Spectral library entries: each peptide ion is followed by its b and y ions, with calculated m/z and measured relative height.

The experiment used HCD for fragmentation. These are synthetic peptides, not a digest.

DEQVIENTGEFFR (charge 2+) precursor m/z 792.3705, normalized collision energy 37
175.119 273 y1
245.077 619 b2
322.187 88 y2
373.135 999 b3
469.256 195 y3
472.204 205 b4
585.288 15 b5
598.298 38 y4
655.320 152 y5
756.367 129 y6
870.410 307 y7
999.453 509 y8
1112.537 570 y9
1211.605 173 y10
1339.664 9 y11

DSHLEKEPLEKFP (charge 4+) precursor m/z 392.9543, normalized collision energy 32
116.071 669 y1
203.066 53 b2
312.819 284 b8+++
317.184 999 y5++
340.125 380 b3
420.198 340 b7++
453.209 310 b4
468.725 671 b8++
485.249 178 b12+++
485.261 178 y12+++
525.267 72 b9++
582.252 404 b5
633.361 634 y5
653.836 158 b11++
710.347 129 b6
839.389 81 b7

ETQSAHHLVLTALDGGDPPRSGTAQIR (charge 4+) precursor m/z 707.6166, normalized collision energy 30
175.119 31 y1
231.098 12 b2
329.189 73 y9+++
396.175 11 b7++
430.226 10 b12+++
452.717 69 b8++
502.251 90 b9++
541.807 999 y10++
558.793 55 b10++
599.320 5 y11++
609.317 38 b11++
627.831 26 y12++
644.836 37 b12++
654.284 5 b6
656.342 158 y13++
699.355 57 b20+++
701.378 14 b13++
713.855 271 y14++
725.394 5 y21+++
732.400 5 y7
758.891 13 b14++
770.397 153 y15++
791.343 34 b7
805.916 105 y16++
823.770 18 y24+++
847.421 5 b25+++
856.440 112 y17++
866.456 15 y25+++
873.426 14 b17++
904.427 34 b8
912.982 72 y18++
962.516 21 y19++
1003.496 45 b9
1082.607 6 y10
1116.580 20 b10
1270.628 5 b25++

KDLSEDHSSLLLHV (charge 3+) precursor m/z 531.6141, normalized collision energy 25
118.086 482 y1
255.145 601 y2
413.190 409 b7++
453.264 163 y8++
456.707 272 b8++
500.223 113 b9++
510.777 267 y9++
556.765 165 b10++
594.397 103 y5
613.307 577 b11++
618.815 219 y11++
669.849 587 b12++
675.357 390 y12++
681.429 181 y6
732.870 999 y13++
768.461 309 y7

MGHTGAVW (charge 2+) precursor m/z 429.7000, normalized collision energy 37
205.097 999 y1
278.121 110 b6++
304.166 64 y2
326.128 507 b3
427.176 174 b4
484.197 272 b5
555.234 744 b6
654.303 66 b7

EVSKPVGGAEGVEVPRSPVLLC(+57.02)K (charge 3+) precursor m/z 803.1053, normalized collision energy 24
147.113 47 y1
229.118 57 b2
307.143 88 y2
316.150 32 b3
420.228 39 y3
444.245 64 b4
584.847 70 y10++
727.413 202 y13++
884.475 114 y17++
934.009 36 y18++
982.535 999 y19++
994.544 61 b20++
1051.086 100 b21++
1069.619 44 y9
1090.099 49 y21++

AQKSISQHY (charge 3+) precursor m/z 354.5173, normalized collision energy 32
110.071 999 immonium H
182.081 107 y1
200.103 103 b2
319.140 916 y2
328.198 31 b3
415.230 143 b4
447.199 57 y3
534.231 299 y4
647.315 49 y5
734.347 215 y6